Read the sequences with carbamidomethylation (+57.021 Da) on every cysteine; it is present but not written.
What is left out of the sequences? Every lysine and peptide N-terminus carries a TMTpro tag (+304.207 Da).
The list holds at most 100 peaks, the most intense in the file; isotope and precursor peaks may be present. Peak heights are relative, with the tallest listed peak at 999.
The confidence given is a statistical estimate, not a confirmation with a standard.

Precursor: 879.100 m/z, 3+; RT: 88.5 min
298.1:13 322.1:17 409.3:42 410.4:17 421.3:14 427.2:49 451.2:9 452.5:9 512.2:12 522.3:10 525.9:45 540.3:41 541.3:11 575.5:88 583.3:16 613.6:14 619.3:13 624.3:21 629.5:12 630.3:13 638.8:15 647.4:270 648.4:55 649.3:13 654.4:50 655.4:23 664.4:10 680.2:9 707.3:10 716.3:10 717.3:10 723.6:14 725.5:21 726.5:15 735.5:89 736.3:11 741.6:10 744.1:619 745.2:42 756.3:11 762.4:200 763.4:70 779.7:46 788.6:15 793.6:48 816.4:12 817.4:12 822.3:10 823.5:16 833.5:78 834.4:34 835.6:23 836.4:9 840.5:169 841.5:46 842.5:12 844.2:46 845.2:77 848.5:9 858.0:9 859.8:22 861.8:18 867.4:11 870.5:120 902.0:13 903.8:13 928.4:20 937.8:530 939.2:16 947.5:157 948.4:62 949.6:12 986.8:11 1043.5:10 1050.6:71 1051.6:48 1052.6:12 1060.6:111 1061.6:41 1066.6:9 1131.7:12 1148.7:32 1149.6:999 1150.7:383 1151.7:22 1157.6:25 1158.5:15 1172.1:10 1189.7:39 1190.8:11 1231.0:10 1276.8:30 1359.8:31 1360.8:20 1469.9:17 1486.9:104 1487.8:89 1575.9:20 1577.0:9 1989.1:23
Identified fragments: 647.4 y5, 762.4 y6 +D, 833.5 y7 +A, 947.5 y8 +N, 1060.6 y9 +I, 1189.7 y10 +E, 1276.8 y11 +S, 1486.9 y13 +PL, 744.1 y13^2, 793.6 y14^2 +V, 1050.6 b6, 525.9 b6^2, 1149.6 b7 +V, 575.5 b7^2, 1359.8 b9 +PL, 1575.9 b11 +SE, 845.2 b12^2 +I, 937.8 b14^2 +NA, 1989.1 b15 +D, 1157.6 b18^2 +PEV, 779.7 b11-H2O^2, 1148.7 b18-H2O^2, 648.4 y5+i, 763.4 y6+i, 834.4 y7+i, 948.4 y8+i, 1051.6 b6+i, 1061.6 y9+i, 1150.7 b7+i, 1190.8 y10+i, 1360.8 b9+i, 1487.8 y13+i, 1577.0 b11+i
Ranked matches:
1. WTDDDLVPLSEINADPEVM[Oxidation]R (prob. 0.99)
Modified residues: oxidation on M19; Formula: C108[13C]7H180N26[15N]2O40S; Calculated mass: 2634.2808 Da; Bonds covered: 10 of 19; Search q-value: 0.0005; Protein's organism: Streptomyces venezuelae; Measured neutral mass: 2634.278 Da

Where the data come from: Origin (species): Streptomyces venezuelae. Sample details: strain: NRRL B-65442; material: mycelium from agar colonies; time: 5 days; mixed channels: wild type and mtrA deletion, each on MYM agar and R2YE agar; genome: NZ_CP018074.1. Proteins were proteolysed with trypsin. These are CID spectra acquired on Orbitrap Eclipse. Fragments were measured at unit resolution, so match them within 0.5 m/z.